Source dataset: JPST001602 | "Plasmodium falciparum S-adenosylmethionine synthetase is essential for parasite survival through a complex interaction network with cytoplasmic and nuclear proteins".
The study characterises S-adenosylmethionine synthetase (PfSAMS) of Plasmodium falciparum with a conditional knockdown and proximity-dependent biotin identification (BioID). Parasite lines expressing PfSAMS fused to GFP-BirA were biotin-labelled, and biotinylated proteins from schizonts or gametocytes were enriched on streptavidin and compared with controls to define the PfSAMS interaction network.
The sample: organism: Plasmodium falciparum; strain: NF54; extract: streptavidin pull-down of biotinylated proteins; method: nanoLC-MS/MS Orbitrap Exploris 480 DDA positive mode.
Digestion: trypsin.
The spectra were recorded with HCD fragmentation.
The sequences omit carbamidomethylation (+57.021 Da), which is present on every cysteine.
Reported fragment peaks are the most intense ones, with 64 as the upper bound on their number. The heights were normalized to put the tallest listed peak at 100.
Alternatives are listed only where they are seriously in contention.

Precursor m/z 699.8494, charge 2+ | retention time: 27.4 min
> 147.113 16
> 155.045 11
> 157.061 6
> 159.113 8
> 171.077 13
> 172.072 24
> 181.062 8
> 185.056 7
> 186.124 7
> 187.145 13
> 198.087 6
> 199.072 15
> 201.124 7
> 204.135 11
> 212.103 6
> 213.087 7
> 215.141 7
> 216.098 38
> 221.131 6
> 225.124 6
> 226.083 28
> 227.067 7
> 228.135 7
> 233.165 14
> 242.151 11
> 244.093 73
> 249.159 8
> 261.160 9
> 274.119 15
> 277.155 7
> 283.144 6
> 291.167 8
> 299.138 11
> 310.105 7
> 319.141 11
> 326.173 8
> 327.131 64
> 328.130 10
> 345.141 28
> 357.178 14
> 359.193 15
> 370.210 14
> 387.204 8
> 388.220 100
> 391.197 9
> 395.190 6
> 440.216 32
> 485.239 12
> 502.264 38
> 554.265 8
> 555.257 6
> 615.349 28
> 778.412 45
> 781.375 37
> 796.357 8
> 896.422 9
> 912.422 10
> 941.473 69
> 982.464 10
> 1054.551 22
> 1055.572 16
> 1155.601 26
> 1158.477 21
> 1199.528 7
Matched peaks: 147.113: y1 | 204.135: y2 | 291.167: y3 | 388.220: y4 | 502.264: y5 | 615.349: y6 | 778.412: y7 | 941.473: y8 | 1054.551: y9 | 1155.601: y10 | 244.093: b2 | 345.141: b3 | 186.124: y2-H2O | 370.210: y4-H2O | 485.239: y5-NH3 | 226.083: b2-H2O | 227.067: b2-NH3 | 327.131: b3-H2O | 440.216: b4-H2O | 216.098: a2 | 187.145: int. TL-CO | 212.103: int. NP | 215.141: int. TL | 228.135: int. LN | 249.159: int. LY-CO | 277.155: int. LY | 299.138: int. NPS | 391.197: int. YLN | 554.265: int. YYLN
Proposed peptide: NETLYYLNPSGK
ID confidence: confident
Modified residues: none
Elemental formula: C63H95N15O21
Calculated mass: 1397.6827 Da
Precursor error: +1.1 ppm
Matched intensity: 66%
Bond coverage: 10 of 11
Precursor neutral mass: 1397.684 Da
Termini: one end was not made by the enzyme